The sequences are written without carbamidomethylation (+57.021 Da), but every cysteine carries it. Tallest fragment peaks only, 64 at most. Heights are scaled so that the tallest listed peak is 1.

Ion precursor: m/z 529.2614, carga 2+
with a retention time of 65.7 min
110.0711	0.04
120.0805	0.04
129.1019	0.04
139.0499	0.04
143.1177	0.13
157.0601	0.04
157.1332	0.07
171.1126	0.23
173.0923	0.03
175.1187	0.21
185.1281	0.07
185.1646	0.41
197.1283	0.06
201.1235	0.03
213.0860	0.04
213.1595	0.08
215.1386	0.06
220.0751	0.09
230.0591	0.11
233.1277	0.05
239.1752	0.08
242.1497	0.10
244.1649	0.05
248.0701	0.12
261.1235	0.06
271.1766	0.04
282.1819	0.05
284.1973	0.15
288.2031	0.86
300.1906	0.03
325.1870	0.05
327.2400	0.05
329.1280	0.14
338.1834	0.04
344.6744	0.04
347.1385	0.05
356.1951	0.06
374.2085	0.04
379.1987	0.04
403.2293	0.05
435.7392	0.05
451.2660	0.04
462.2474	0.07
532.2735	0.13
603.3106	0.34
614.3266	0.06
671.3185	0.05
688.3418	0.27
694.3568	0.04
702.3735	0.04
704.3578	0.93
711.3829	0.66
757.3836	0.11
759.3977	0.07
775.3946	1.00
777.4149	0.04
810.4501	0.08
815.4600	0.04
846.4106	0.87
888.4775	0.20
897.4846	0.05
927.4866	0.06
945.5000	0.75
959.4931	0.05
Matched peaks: y1 +R = 175.12, y2 +Y = 338.18, y3 +L = 451.27, y4 +Y = 614.33, y5 +P = 711.38, y5++ = 356.20, y6 +V = 810.45, y7 +S = 897.48, b2 +CS = 248.07, b3 +V = 347.14, y5-NH3 = 694.36, b2-H2O = 230.06, b3-H2O = 329.13, a2 = 220.08
Call: CSVPYLYR
Probability correct: 99%
Calculated mass: 1056.5063 Da; Error: +1.9 ppm; Share of listed intensity explained: 17%; Backbone bonds with an ion: 7 of 7; Organism: Mycobacterium tuberculosis; Residues the ladder does not order: none
Probably co-isolated: IGLATAEDIR [z=2] - b2 = 171.11, b3 = 284.20, y2 = 288.20, y3 = 403.23, y4 = 532.27, y5 = 603.31, y6 = 704.36, y7 = 775.39, y8 = 888.48, y9 = 945.50

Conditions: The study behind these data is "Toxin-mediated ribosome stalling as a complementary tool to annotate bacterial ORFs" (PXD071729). Organism of origin: Mycobacterium tuberculosis H37Rv. The digestion used trypsin. The mass spectrometer was Orbitrap Eclipse.